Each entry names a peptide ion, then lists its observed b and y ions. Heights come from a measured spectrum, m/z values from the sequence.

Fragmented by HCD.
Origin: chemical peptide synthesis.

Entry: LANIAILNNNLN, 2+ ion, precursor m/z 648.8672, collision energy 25
133.061 [50] [y1],
185.128 [21] [b2],
246.145 [16] [y2],
299.171 [64] [b3],
412.255 [45] [b4],
483.293 [92] [b5],
588.274 [24] [y5],
596.377 [100] [b6],
701.358 [74] [y6],
709.461 [26] [b7],
814.442 [9] [y7],
885.479 [9] [y8],
937.547 [11] [b9],
1051.589 [54] [b10],
1164.674 [11] [b11]

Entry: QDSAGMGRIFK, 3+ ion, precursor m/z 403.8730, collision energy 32
147.113 [52] [y1],
204.136 [3] [y3(2+)],
244.093 [5] [b2],
282.187 [2] [y4(2+)],
294.181 [20] [y2],
310.698 [12] [y5(2+)],
331.125 [3] [b3],
376.218 [26] [y6(2+)],
404.729 [100] [y7(2+)],
407.265 [4] [y3],
440.247 [41] [y8(2+)],
458.719 [2] [b9(2+)],
483.763 [15] [y9(2+)],
532.253 [12] [b10(2+)],
541.277 [5] [y10(2+)],
563.366 [2] [y4],
620.388 [64] [y5],
751.428 [18] [y6],
808.450 [48] [y7],
879.487 [7] [y8]

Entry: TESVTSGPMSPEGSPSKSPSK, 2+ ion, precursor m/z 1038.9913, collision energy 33
147.113 [3] [y1],
231.098 [26] [b2],
234.145 [7] [y2],
318.130 [34] [b3],
331.198 [37] [y3],
417.198 [3] [b4],
418.230 [30] [y4],
518.246 [3] [b5],
594.299 [3] [y12(2+)],
605.278 [3] [b6],
662.299 [5] [b7],
708.345 [15] [y14(2+)],
730.409 [49] [y7],
736.856 [13] [y15(2+)],
759.352 [2] [b8],
780.372 [10] [y16(2+)],
817.441 [12] [y8],
830.896 [27] [y17(2+)],
874.463 [27] [y9],
880.430 [7] [y18(2+)],
890.392 [3] [b9],
923.946 [17] [y19(2+)],
977.424 [5] [b10],
1003.505 [3] [y10],
1100.558 [100] [y11],
1187.590 [33] [y12],
1318.631 [7] [y13],
1415.683 [38] [y14],
1472.705 [23] [y15],
1559.737 [21] [y16],
1660.785 [13] [y17]

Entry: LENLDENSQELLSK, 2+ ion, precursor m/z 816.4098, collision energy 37
147.113 [31] [y1],
234.145 [80] [y2],
243.134 [100] [b2],
347.229 [35] [y3],
357.177 [69] [b3],
460.313 [39] [y4],
589.356 [22] [y5],
804.446 [18] [y7],
918.489 [20] [y8],
1047.532 [22] [y9],
1162.559 [36] [y10],
1275.643 [9] [y11]

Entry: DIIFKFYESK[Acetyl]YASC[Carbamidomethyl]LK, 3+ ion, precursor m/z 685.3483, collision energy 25
147.113 [4] [y1],
229.118 [28] [b2],
260.197 [1] [y2],
342.202 [9] [b3],
371.184 [6] [y6(2+)],
420.228 [3] [y3],
456.236 [6] [y7(2+)],
499.752 [8] [y8(2+)],
507.260 [12] [y4],
578.297 [32] [y5],
657.342 [4] [b10(2+)],
738.874 [1] [b11(2+)],
741.360 [54] [y6],
764.434 [3] [b6],
774.393 [3] [b12(2+)],
783.387 [15] [y12(2+)],
856.921 [65] [y13(2+)],
911.466 [7] [y7],
913.463 [100] [y14(2+)],
927.497 [3] [b7],
954.466 [1] [b15(2+)],
998.498 [8] [y8],
1056.540 [12] [b8],
1127.540 [4] [y9],
1143.572 [4] [b9],
1290.604 [4] [y10],
1313.678 [5] [b10],
1437.672 [4] [y11]

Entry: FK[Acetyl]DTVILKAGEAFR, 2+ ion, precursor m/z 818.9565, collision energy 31
175.119 [11] [y1],
318.181 [55] [b2],
322.187 [3] [y2],
393.224 [16] [y3],
433.208 [40] [b3],
446.256 [2] [y8(2+)],
502.798 [5] [y9(2+)],
522.267 [2] [y4],
534.256 [24] [b4],
552.332 [2] [y10(2+)],
579.289 [30] [y5],
602.856 [12] [y11(2+)],
633.324 [23] [b5],
650.326 [59] [y6],
660.370 [15] [y12(2+)],
745.422 [22] [y13(2+)],
746.408 [10] [b6],
778.421 [70] [y7],
859.492 [2] [b7],
891.505 [90] [y8],
987.587 [3] [b8],
1004.589 [100] [y9],
1058.625 [5] [b9],
1103.657 [34] [y10],
1204.705 [27] [y11],
1319.732 [85] [y12]

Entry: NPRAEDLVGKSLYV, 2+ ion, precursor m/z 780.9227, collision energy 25
281.150 [16] [y2],
481.266 [4] [y4],
540.793 [18] [b10(2+)],
568.284 [11] [b5],
584.309 [48] [b11(2+)],
609.361 [6] [y5],
640.852 [90] [b12(2+)],
666.382 [26] [y6],
675.375 [8] [y12(2+)],
683.311 [37] [b6],
722.383 [73] [b13(2+)],
723.901 [6] [y13(2+)],
765.451 [4] [y7],
796.395 [29] [b7],
878.535 [14] [y8],
895.463 [100] [b8],
952.485 [26] [b9],
1080.580 [32] [b10],
1167.612 [5] [b11]

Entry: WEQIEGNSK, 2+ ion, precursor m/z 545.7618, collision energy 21
147.113 [2] [y1],
234.145 [4] [y2],
316.129 [65] [b2],
348.188 [2] [y3],
388.201 [8] [y7(2+)],
405.209 [21] [y4],
444.188 [24] [b3],
534.252 [32] [y5],
557.272 [9] [b4],
647.336 [41] [y6],
686.314 [6] [b5],
775.394 [100] [y7],
904.437 [28] [y8],
944.411 [2] [b8]

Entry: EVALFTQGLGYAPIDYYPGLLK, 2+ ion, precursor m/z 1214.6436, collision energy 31
147.113 [2] [y1],
229.118 [9] [b2],
260.197 [6] [y2],
300.155 [33] [b3],
373.281 [2] [y3],
413.239 [13] [b4],
430.302 [4] [y4],
527.355 [100] [y5],
560.308 [5] [b5],
661.356 [3] [b6],
690.419 [19] [y6],
789.414 [2] [b7],
846.436 [5] [b8],
853.482 [15] [y7],
959.520 [1] [b9],
968.509 [8] [y8],
1016.541 [2] [b10],
1178.646 [33] [y10],
1249.683 [18] [y11],
1412.746 [6] [y12],
1469.767 [18] [y13],
1582.852 [3] [y14],
1639.873 [9] [y15],
1767.932 [1] [y16],
1868.979 [3] [y17]

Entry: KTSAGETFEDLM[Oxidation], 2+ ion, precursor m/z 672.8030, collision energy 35
166.053 [100] [y1],
230.150 [2] [b2],
279.137 [20] [y2],
317.182 [1] [b3],
388.219 [4] [b4],
394.164 [3] [y3],
445.241 [1] [b5],
574.283 [8] [b6],
675.331 [8] [b7],
822.399 [5] [b8],
951.442 [4] [b9],
1066.469 [18] [b10],
1179.553 [3] [b11]

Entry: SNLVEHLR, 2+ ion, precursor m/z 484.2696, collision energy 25
175.119 [9] [y1],
202.082 [84] [b2],
288.203 [8] [y2],
315.166 [51] [b3],
327.190 [6] [y5(2+)],
383.732 [45] [y6(2+)],
397.214 [2] [b7(2+)],
414.235 [11] [b4],
425.262 [26] [y3],
440.754 [17] [y7(2+)],
543.277 [3] [b5],
554.305 [95] [y4],
653.373 [100] [y5],
680.336 [4] [b6],
766.457 [49] [y6],
793.420 [5] [b7]

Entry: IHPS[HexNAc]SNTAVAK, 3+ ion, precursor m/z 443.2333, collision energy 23
147.113 [1] [y1],
218.150 [2] [y2],
251.150 [100] [b2],
317.218 [1] [y3],
388.255 [1] [y4],
690.378 [1] [y7]